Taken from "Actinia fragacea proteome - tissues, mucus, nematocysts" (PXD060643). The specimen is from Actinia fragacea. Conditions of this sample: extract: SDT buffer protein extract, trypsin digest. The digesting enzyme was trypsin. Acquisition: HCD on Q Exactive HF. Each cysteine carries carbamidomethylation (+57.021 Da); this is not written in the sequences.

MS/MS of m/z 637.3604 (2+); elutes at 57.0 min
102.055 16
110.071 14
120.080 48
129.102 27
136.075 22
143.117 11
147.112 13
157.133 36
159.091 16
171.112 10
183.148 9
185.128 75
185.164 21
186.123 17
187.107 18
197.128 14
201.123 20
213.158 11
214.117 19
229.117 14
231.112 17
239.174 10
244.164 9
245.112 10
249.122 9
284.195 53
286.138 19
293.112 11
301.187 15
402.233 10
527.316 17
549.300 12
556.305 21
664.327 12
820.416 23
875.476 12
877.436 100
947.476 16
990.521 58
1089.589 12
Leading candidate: ALVLGGVDFTGPK 0.99
PTMs: none | Chemical formula: C59H96N14O17 | Error: -1.2 ppm | Backbone bonds with an ion: 10 of 12 | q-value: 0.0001 | Observed mass: 1272.706 Da | Cleavage: one end was not made by the enzyme
Peak labels:
y9	877.436
b2	185.128
y10	990.521
b3	284.195
Imm-F	120.080
a2	157.133
y1-H2O	129.102
y8	820.416
int. LV-CO	185.164
int. GGV	214.117
int. FT-H2O	231.112
y3	301.187
y1	147.112
y5	549.300
y11	1089.589
y6	664.327
int. LG-CO	143.117
int. LV	213.158
int. LG	171.112
y4	402.233
y2	244.164
int. FT	249.122